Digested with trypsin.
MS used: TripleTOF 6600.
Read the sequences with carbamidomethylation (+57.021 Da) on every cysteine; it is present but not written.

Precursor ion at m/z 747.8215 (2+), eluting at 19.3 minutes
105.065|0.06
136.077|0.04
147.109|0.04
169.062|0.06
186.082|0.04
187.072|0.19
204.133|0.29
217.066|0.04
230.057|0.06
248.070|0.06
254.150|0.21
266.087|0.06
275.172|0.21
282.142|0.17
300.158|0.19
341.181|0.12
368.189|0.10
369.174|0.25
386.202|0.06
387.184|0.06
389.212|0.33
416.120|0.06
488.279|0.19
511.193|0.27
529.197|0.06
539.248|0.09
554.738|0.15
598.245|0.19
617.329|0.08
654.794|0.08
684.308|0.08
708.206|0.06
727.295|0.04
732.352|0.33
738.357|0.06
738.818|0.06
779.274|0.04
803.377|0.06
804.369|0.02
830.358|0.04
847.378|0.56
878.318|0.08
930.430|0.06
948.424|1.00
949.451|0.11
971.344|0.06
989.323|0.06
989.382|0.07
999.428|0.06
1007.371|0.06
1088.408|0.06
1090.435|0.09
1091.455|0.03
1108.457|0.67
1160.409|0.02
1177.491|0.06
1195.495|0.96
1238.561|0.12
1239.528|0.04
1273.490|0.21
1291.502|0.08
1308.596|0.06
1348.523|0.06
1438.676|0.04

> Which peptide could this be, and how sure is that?
EGLSCTDDEVNAGK, probability 0.99

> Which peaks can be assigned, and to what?
ion	m/z
b2-H2O	169.062
b2	187.072
y2	204.133
SC internal	248.070
y3	275.172
b3-H2O	282.142
b3	300.158
b4-H2O	369.174
b4	387.184
y4	389.212
y5	488.279
b5-H2O	529.197
y10++	554.738
y11++	598.245
y6	617.329
y12++	654.794
y7	732.352
parent-H2O++	738.818
y8-NH3	830.358
y8	847.378
b8	878.318
y9-H2O	930.430
y9	948.424
b9	1007.371
b10-H2O	1088.408
y10-H2O	1090.435
y10	1108.457
y11-H2O	1177.491
y11	1195.495
b12-H2O	1273.490
b12	1291.502
y12	1308.596
b13	1348.523

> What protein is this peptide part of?
GPI-anchored protein (CEY00_Acc15027, A0A2R6QTL3), residues 123 to 136; it is shared, with other genes numbering 1.

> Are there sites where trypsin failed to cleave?
There are none.

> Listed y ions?
y2, y3, y4, y5, y6, y7, y8, y9, y10, y11 and y12.